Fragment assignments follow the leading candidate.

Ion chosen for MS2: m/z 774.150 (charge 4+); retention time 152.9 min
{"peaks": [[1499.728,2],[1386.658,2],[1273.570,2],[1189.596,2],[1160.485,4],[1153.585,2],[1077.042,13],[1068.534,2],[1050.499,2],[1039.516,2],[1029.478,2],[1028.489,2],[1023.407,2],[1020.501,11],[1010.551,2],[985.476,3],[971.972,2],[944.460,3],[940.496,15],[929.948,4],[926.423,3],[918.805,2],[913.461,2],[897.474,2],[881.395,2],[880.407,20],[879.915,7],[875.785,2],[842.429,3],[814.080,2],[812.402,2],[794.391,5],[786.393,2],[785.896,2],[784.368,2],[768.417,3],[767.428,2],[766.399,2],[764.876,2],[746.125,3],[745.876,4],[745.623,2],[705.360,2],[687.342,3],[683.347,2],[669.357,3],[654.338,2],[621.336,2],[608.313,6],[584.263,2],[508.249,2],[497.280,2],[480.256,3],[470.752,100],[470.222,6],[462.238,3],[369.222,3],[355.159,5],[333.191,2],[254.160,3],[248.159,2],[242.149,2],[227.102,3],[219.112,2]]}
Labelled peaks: 227.10 internal PE | 254.16 internal PR | 333.19 y2 | 355.16 internal PEQ | 462.24 y7-NH3 2+ | 470.22 internal PTGVD | 470.75 y7 2+ | 480.26 internal PRPE | 608.31 internal PRPEQ | 654.34 b6 | 687.34 y5 | 705.36 y12 2+ | 745.62 y26 4+ | 745.88 y26 4+ isotope | 746.13 y26 4+ 2nd isotope | 767.43 b7 | 794.39 internal PRPEQW | 842.43 b15 2+ | 875.79 y23 3+ | 940.50 y7 | 1050.50 y18 2+ | 1068.53 b20-NH3 2+ | 1077.04 b20 2+
Suggested sequence: IPEQSVLLLHAC(+57.02)AHNPTGVDPRPEQWK isolated at M+1
Assignment confidence: very likely
Other contenders: nothing close
Mods: carbamidomethylation on C12
Matched intensity: 61%
Bond coverage: 9 of 26
From protein: Aspartate aminotransferase, mitochondrial (GOT2, P00505)
Protein positions: 201-227
Measured neutral mass: 3092.571 Da (M+1 peak)
Order not shown by the fragments: P2-Q4, S5-V6, H10-N15, P16-D20, P21-R22, P23-Q25, W26-K27

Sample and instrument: Source species: Homo sapiens. Recorded for this sample: material: glioblastoma cell line cells. Fragmentation mode: HCD.